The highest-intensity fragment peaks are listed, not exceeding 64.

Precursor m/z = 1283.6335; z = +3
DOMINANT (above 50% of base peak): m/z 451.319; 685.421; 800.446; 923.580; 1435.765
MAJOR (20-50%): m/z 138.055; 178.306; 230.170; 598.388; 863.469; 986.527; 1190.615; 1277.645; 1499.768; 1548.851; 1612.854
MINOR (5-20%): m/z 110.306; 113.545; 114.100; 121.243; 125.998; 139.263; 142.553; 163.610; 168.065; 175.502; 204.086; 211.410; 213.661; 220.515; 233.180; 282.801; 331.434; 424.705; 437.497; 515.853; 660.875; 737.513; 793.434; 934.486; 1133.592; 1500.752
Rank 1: [+304.2071]-K[+304.2071]ADM[+15.9949]ANEDLLSDGTNENESGFWDSFK[+304.2071]
Match confidence: 99%
Other contenders: n/a
Mods: a TMTpro tag on the N-terminus, a TMTpro tag on K1, oxidation on M4 and a TMTpro tag on K26 | Elemental formula: C148[13C]21H257N35[15N]6O58S | Theoretical neutral mass: 3847.8668 Da | Precursor mass error: +3.1 ppm | Intensity explained: 66% | Cleavages seen: 13 of 25
Fragment matches: 451.319: y1; 598.388: y2; 685.421: y3; 737.513: b1; 800.446: y4; 863.469: b10++; 923.580: b3; 986.527: y5; 1133.592: y6; 1190.615: y7; 1277.645: y8; 1435.765: b8-CH4SO; 1499.768: b8; 1548.851: b9-CH4SO; 1612.854: b9

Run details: Source species: Mus musculus. The sample: strain: C57BL/6J; genotype: wild type; mixed in run: ages 6, 15, 24 and 30 months. Protease for the digest: trypsin. Recorded on Orbitrap Fusion Lumos.